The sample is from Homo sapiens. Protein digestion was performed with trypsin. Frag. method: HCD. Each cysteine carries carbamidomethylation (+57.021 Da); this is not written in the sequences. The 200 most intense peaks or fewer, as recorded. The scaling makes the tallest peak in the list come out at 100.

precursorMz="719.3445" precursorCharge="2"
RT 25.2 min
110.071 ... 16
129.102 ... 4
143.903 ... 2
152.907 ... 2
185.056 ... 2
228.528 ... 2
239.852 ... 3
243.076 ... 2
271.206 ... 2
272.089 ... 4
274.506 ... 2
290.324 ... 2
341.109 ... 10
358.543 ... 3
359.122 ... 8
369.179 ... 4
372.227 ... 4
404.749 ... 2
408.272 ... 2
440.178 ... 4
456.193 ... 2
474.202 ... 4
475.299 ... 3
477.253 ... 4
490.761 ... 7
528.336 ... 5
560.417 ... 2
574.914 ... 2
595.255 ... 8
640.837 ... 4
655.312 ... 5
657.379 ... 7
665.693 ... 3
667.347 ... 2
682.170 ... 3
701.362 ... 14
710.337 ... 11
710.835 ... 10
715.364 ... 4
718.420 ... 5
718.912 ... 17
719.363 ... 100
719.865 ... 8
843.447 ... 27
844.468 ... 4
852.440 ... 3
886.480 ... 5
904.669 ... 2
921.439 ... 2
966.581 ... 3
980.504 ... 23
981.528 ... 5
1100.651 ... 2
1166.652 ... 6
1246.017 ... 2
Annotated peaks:
372.227,y3 +PQK
528.336,y4 +R
657.379,y5 +E
843.447,y6 +W
980.504,y7 +H
490.761,y7^2+
640.837,y10^2+ +NSV
272.089,b2 +[+42.0106]-DN
359.122,b3 +S
595.255,b5 +VH
129.102,y1-H2O
341.109,b3-H2O
440.178,b4-H2O
710.337,precursor-H2O^2+
110.071,immonium H
710.835,precursor-H2O^2+ isotope
Call: [+42.0106]-DNSVHWERPQK, 0.99
Explained intensity: 38%; Species: Homo sapiens; Measured neutral mass: 1436.674 Da; Order taken from the database: P9-K11